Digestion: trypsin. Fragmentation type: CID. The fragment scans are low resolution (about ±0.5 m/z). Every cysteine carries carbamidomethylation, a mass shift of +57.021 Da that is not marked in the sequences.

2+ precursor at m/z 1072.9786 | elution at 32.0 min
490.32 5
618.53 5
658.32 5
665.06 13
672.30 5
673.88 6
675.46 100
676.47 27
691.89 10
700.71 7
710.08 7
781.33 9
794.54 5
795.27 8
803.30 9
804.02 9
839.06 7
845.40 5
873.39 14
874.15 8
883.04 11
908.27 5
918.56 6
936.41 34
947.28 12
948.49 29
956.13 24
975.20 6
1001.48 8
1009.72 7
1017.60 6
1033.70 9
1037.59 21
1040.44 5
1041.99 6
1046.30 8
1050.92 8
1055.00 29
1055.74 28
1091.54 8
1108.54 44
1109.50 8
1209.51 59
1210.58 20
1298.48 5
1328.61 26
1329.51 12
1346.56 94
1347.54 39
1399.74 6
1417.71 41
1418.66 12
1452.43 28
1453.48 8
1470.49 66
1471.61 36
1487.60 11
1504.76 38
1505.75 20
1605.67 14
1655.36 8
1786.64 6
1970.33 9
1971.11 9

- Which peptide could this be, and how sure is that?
  AYFSATSAHTCTGDGGAMALR (near certain, 99%)

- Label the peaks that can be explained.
  y4 at 490.32, y6 at 618.53, y7 at 675.46, y10 at 948.49, y11 at 1108.54, y12 at 1209.51, y13 at 1346.56, y13^2+ at 673.88, y14 at 1417.71, y15 at 1504.76, y16 at 1605.67, y16^2+ at 803.30, y17^2+ at 839.06, y19^2+ at 956.13, b9 at 936.41, b12 at 1298.48, b14 at 1470.49, b18 at 1786.64, y7-NH3 at 658.32, y11-NH3 at 1091.54, y13-H2O at 1328.61, y13-H2O^2+ at 665.06, y14-H2O at 1399.74, y15-NH3 at 1487.60, y16-H2O^2+ at 794.54, y18-H2O^2+ at 873.39, b8-H2O at 781.33, b9-H2O at 918.56, b14-H2O at 1452.43, a9 at 908.27, b10 or y20^2+ at 1037.59, y7 iso1 at 676.47, y11 iso1 at 1109.50, y12 iso1 at 1210.58, y13-H2O iso1 at 1329.51, y13 iso1 at 1347.54, y14 iso1 at 1418.66, b14-H2O iso1 at 1453.48, b14 iso1 at 1471.61, y15 iso1 at 1505.75

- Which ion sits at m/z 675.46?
  Ion: y7. m/z: 675.46. Corresponds to the last 7 residues (GGAMALR), charge 1+.

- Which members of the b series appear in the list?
  b9, b12, b14 and b18.